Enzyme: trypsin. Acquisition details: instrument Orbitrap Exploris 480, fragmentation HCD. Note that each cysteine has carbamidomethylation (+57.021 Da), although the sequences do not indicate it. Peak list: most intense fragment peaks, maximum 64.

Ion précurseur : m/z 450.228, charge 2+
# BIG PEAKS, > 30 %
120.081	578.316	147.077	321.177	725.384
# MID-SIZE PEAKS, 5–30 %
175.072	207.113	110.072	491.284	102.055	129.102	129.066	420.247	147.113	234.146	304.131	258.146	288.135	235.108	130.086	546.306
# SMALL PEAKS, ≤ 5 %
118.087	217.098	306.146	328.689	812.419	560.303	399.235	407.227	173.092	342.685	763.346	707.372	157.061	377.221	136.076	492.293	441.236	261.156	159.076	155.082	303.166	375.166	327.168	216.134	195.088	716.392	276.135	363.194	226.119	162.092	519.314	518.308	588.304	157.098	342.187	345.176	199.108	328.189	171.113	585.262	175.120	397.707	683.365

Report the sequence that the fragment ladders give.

The precursor sits at m/z 450.228 with charge 2+, so the neutral mass is 898.441 Da.

Starting from water plus a proton (19.018), the y series reads from the C-terminus:
y1 147.113: +128.095 = K
y2 234.146: +87.033 = S
y3 321.177: +87.031 = S
y4 420.247: +99.070 = V
y5 491.284: +71.037 = A
y6 578.316: +87.032 = S
y7 725.384: +147.068 = F
y8 812.419: +87.035 = S
Taking the last y ion from MH+ leaves 87.03 = S

Sequence matched: SSFSAVSSK (theoretical mass 898.440 Da).

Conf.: 0.99
Peak annotations:
y1	147.11
y2	234.15
y3	321.18
y4	420.25
y5	491.28
y6	578.32
y7	725.38
y7^2	363.19
y8	812.42
b2	175.07
y1-H2O	129.10
y1-NH3	130.09
y2-H2O	216.13
y3-H2O	303.17
y6-H2O	560.30
y7-H2O	707.37
y8-H2O^2	397.71
b2-H2O	157.06
b3-H2O	304.13
a2	147.08
internal SA	159.08
internal AV	171.11
internal SF-CO	207.11
internal SF-H2O	217.10
internal SF	235.11
internal SAV	258.15
internal FSA-H2O	288.14
internal FSA	306.15
internal SAVS	345.18
immonium F	120.08